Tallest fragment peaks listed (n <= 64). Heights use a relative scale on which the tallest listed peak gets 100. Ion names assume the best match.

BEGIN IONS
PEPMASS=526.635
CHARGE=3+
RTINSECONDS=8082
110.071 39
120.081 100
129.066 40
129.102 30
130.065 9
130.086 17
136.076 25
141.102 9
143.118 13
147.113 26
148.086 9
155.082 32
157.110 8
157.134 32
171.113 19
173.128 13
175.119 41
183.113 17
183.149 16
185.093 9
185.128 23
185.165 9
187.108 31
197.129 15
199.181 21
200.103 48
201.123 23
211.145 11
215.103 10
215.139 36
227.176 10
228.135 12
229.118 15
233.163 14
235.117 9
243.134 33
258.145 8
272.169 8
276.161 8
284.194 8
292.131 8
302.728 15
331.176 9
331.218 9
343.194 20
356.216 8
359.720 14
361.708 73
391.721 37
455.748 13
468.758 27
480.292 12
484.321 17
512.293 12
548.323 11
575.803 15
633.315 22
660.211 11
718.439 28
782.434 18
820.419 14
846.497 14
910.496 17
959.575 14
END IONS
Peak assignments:
| m/z | ion |
|---|---|
| 200.103 | b3 |
| 175.119 | y1 |
| 129.066 | b2 |
| 110.071 | imm. H |
| 391.721 | y6²⁺ |
| 718.439 | y6-CH4SO |
| 343.194 | y5²⁺ |
| 782.434 | y6 |
| 484.321 | y4-CH4SO |
| 910.496 | y8 |
| 359.720 | y6-CH4SO²⁺ |
| 846.497 | y8-CH4SO |
| 959.575 | y9-CH4SO |
| 455.748 | y8²⁺ |
| 480.292 | y9-CH4SO²⁺ |
| 512.293 | y9²⁺ |
| 548.323 | y4 |
| 356.216 | LEI internal |
| 284.194 | ILG internal |
Assignment: GAALEILGAPHLLM[Oxidation]R (confident)
Molecular formula: C70H120N20O19S; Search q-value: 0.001; Organism: Caenorhabditis elegans; Order not fixed by the main ion series: G1-A2, L4-I6, G8-A9, L12-M14

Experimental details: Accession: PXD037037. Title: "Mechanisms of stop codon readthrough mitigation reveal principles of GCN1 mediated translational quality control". Species in the dataset: Caenorhabditis elegans and Homo sapiens. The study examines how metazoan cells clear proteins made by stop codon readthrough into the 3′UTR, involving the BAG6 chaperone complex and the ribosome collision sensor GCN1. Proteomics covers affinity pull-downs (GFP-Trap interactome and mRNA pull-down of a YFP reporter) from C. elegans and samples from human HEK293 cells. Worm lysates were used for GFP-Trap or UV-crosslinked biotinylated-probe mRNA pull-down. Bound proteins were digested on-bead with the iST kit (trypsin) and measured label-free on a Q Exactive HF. The digesting enzyme was trypsin. Precursors were fragmented using HCD; instrument: Q Exactive HF.